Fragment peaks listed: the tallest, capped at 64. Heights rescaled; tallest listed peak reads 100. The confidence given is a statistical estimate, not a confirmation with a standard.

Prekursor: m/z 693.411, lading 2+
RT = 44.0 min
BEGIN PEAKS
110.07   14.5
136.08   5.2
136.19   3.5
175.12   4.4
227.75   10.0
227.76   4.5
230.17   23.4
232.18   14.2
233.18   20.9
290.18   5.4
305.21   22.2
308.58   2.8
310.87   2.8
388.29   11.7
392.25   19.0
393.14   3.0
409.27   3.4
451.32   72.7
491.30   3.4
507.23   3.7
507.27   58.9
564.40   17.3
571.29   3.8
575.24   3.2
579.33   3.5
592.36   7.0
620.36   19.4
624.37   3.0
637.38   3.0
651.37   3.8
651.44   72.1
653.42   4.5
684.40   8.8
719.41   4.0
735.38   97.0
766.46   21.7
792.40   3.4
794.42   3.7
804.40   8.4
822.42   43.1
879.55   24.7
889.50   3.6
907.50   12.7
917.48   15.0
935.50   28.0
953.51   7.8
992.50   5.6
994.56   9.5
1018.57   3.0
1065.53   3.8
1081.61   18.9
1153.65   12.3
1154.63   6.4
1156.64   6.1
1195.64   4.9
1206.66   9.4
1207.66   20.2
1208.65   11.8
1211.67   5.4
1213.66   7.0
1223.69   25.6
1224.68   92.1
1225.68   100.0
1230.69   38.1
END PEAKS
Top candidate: [TMTpro]-SDLDSLK[TMTpro]
Confidence: 99%
Molecular formula: C48[13C]14H106N10[15N]4O20
Share of listed intensity explained: 48%
From protein: Triokinase/FMN cyclase (TKFC, Q3LXA3)
Protein positions: 40-46
Precursor neutral mass: 1384.807 Da
Ion assignments: 451.32 = y1, 564.40 = y2, 651.44 = y3, 766.46 = y4, 879.55 = y5, 392.25 = b1, 507.27 = b2, 620.36 = b3, 735.38 = b4, 822.42 = b5, 935.50 = b6, 804.40 = b5-H2O, 917.48 = b6-H2O, 592.36 = a3, 907.50 = a6, 305.21 = cleaved tag

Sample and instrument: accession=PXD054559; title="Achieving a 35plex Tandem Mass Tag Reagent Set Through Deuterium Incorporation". Material from Homo sapiens was analysed. Experimental condition: material: cells. Peptides were produced with trypsin as the protease. Fragmented by HCD.